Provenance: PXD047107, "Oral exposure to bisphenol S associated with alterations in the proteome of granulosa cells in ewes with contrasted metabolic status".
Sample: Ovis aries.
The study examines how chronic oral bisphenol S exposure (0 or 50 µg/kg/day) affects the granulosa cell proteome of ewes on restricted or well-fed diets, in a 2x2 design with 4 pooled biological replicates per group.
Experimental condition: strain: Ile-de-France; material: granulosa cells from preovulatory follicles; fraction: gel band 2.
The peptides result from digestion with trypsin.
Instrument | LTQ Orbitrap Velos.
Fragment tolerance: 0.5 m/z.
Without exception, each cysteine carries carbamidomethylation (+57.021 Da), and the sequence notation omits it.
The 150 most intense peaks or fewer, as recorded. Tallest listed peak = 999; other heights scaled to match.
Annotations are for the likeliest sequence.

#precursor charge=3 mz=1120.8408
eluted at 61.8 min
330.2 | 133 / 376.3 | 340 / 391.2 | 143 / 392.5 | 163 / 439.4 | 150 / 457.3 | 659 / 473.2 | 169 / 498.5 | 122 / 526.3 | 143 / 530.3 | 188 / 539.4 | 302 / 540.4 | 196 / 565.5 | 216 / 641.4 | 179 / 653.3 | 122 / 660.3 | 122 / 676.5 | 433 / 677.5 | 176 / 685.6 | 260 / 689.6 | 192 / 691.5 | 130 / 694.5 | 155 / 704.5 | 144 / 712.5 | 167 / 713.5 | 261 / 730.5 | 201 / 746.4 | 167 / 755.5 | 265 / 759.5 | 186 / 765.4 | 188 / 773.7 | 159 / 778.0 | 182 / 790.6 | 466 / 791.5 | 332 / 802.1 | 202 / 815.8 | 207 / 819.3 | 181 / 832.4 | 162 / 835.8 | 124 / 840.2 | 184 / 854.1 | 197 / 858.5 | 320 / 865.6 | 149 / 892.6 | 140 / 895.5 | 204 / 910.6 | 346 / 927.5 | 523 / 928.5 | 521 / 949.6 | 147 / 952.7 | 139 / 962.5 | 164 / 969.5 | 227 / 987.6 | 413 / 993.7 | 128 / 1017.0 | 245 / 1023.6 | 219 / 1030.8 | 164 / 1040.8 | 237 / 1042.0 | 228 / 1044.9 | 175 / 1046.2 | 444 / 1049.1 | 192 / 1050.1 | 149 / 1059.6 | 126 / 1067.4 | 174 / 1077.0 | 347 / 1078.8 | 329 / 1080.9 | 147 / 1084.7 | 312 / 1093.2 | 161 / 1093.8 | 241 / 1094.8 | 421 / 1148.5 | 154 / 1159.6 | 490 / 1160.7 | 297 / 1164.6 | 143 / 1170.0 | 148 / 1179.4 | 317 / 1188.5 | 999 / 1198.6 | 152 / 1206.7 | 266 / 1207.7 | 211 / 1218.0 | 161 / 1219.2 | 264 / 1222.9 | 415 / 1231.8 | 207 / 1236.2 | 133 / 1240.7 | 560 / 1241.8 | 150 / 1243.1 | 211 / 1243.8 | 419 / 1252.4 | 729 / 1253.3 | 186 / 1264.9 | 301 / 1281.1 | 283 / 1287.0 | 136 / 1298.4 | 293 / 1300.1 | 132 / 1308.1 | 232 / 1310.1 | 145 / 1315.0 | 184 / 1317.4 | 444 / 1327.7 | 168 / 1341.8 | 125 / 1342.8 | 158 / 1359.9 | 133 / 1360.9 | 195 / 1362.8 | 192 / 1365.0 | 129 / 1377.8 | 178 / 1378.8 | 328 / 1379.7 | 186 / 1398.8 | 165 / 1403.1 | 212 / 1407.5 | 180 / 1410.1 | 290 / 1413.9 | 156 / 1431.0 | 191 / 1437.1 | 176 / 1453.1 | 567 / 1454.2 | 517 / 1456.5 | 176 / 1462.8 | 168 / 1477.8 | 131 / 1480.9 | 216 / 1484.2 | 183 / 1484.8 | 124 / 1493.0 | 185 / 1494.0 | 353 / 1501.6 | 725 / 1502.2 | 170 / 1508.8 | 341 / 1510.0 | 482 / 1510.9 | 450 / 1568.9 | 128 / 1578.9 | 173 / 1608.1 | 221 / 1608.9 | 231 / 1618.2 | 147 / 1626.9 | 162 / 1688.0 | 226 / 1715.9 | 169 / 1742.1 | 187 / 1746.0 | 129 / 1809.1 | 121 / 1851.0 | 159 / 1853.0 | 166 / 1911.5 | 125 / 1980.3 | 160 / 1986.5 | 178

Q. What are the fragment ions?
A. [(376.3, "y3"), (457.3, "b4"), (526.3, "b5-H2O"), (539.4, "y4"), (676.5, "y5"), (677.5, "y5 iso1"), (689.6, "y11++"), (712.5, "b12++ or b6-H2O"), (713.5, "b6-NH3"), (730.5, "b6"), (790.6, "y6"), (854.1, "y14++"), (858.5, "b7"), (927.5, "y7"), (969.5, "b8-H2O or y16++"), (987.6, "b8"), (1040.8, "y8"), (1159.6, "b10"), (1160.7, "b10 iso1"), (1240.7, "y10"), (1241.8, "y10 iso1"), (1252.4, "y21++"), (1377.8, "y11"), (1453.1, "y24++"), (1508.8, "y12"), (1510.0, "y25++"), (1853.0, "b16")]

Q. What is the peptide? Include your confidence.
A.
#1 VDKNSWQEGDTYACVVMHEALHNHYTQK [99%]

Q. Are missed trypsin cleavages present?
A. 1 (after K3).